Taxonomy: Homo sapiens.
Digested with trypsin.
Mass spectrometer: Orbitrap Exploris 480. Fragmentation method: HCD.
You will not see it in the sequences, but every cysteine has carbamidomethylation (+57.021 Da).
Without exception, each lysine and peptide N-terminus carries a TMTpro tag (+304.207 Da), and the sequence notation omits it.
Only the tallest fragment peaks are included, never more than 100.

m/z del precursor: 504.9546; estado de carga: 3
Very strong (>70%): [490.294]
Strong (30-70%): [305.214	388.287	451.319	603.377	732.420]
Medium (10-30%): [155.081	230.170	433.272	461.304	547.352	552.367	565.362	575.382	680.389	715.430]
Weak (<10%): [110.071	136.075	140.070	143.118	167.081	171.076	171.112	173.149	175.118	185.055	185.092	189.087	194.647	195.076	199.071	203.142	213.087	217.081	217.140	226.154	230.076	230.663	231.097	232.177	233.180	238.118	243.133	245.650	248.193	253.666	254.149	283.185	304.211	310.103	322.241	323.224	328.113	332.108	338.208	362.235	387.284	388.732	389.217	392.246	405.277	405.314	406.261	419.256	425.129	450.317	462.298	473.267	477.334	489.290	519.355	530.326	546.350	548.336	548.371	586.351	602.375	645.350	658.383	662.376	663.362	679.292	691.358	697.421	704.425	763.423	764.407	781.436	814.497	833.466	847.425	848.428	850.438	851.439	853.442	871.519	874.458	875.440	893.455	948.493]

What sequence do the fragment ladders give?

Precursor m/z 504.9546 at 3+ works out to 1511.842 Da neutral mass.

From a start of water plus a proton (19.018), the y ions read from the C-terminal end:
y1 451.319: +432.301 = K(+304.21)
y2 565.362: +114.043 = N
y3 680.389: +115.027 = D
y4 781.436: +101.047 = T
From: last y ion; to: whole peptide (MH+); difference: 731.41 = residues left unassigned

Starting from a proton (1.007), the b series reads from the N-terminus:
b1 433.272: +432.265 = Q with the terminal +304.21
b2 490.294: +57.022 = G
b3 603.377: +113.083 = L/I
b4 732.420: +129.043 = E
b5 833.466: +101.046 = T
b6 948.493: +115.027 = D
From: last b ion; to: whole peptide (MH+ - H2O); difference: 546.35 = a mass that would fit K(+304.21) + N

Matched to QGLETDNK, 1511.844 Da calc. Caveat: nothing in these steps tells L from I.

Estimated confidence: 0.99
Ions assigned: 490.29 b2, 603.38 b3, 305.21 cleaved tag, 451.32 y1, 732.42 b4, 565.36 y2, 433.27 b1, 575.38 a3, 547.35 y2-H2O, 680.39 y3, 781.44 y4, 213.09 internal ET-H2O, 704.43 a4, 548.34 y2-NH3, 143.12 internal GL-CO, 217.08 internal TD, 663.36 y3-NH3, 405.28 a1, 189.09 internal TD-CO, 764.41 y4-NH3, 462.30 a2, 473.27 b2-NH3, 948.49 b6, 586.35 b3-NH3, 199.07 internal TD-H2O, 893.46 y5-NH3, 231.10 internal ET, 662.38 y3-H2O, 171.11 internal GL, 763.42 y4-H2O, 283.19 y2(2+), 243.13 internal LE, 230.08 internal DN, 833.47 b5